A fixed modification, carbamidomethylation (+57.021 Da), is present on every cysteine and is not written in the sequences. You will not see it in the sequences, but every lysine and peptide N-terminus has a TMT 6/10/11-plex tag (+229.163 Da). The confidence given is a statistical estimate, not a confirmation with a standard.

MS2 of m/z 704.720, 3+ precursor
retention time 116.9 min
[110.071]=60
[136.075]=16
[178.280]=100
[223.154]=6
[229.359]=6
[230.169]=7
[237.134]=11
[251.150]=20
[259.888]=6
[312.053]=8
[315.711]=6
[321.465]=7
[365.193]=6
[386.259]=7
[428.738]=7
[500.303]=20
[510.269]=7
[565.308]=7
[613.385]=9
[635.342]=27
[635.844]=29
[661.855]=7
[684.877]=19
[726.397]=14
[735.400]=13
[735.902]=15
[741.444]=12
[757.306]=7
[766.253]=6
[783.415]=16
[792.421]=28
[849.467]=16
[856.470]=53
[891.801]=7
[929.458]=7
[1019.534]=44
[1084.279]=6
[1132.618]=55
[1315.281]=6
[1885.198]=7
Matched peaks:
| m/z | ion |
|---|---|
| 110.071 | immonium H |
| 136.075 | immonium Y |
| 223.154 | internal-LH-CO |
| 230.169 | whole tag |
| 237.134 | internal-HV |
| 251.150 | internal-LH |
| 365.193 | internal-NIH |
| 386.259 | b2 |
| 500.303 | b3 |
| 613.385 | b4 |
| 635.342 | b9++ |
| 635.844 | b9++ 13C |
| 684.877 | b10++ |
| 726.397 | y6-H2O |
| 735.400 | b11++ |
| 735.902 | b11++ 13C |
| 741.444 | b5 |
| 783.415 | b12-H2O++ |
| 792.421 | b12++ |
| 856.470 | b6 |
| 1019.534 | b7 |
| 1132.618 | b8 |
Sequence: GVNLQDYLHVTNIHLF
Probability correct: 99%
Chemical formula: C95[13C]4H151N24[15N]O26 | Monoisotopic mass: 2111.1367 Da | Share of listed intensity explained: 69% | Bond coverage: 11 of 15 | Precursor neutral mass: 2111.138 Da | Residues the ladder does not order: G1-V2, I13-F16

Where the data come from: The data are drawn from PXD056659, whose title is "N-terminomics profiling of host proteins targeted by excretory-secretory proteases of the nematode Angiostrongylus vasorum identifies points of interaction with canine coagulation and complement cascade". The study covers Canis lupus familiaris and Angiostrongylus vasorum. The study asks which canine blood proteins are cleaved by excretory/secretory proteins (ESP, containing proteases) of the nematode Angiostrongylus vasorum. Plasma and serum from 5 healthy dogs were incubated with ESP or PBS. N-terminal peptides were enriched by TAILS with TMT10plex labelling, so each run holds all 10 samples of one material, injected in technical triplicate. Experimental condition: material: serum; health: healthy; tmt channels: Angiostrongylus vasorum ESP-treated and PBS control, 5 dogs each; extract: post-polymer N-terminal peptides (TAILS). Digestion was done with trypsin. Recorded with HCD fragmentation (instrument: Orbitrap Fusion Lumos).